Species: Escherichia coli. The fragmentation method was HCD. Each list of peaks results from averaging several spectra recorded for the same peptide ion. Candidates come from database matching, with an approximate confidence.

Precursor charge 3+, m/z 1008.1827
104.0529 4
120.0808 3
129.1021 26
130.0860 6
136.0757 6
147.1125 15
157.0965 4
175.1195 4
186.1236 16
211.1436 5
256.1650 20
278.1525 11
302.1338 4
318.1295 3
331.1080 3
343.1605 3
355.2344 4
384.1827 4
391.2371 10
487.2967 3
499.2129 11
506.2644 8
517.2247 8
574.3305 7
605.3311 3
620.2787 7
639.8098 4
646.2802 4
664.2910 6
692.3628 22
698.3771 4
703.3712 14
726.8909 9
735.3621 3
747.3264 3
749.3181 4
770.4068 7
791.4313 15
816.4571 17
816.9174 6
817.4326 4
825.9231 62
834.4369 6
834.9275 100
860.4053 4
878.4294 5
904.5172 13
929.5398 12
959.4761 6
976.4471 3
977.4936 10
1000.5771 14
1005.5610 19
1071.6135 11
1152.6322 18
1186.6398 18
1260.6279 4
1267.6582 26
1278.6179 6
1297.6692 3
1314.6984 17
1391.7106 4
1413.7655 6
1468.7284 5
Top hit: SGAC(cam)SLASHITLRESGKDFTLVSVDLMK (confidence 0.99)
Share of listed intensity explained: 58%
Order not fixed by the main ion series: S1-R13
Peak annotations: 147.1125: y1, 278.1525: y2, 391.2371: y3, 506.2644: y4, 605.3311: y5, 692.3628: y6, 791.4313: y7, 904.5172: y8, 1005.5610: y9, 1152.6322: y10, 1267.6582: y11, 698.3771: y12++, 726.8909: y13++, 770.4068: y14++, 834.9275: y15++, 129.1021: y1-H2O, 130.0860: y1-NH3, 825.9231: y15-H2O++, 186.1236: int. GK, 302.1338: int. SVD, 104.0529: M immonium, 120.0808: F immonium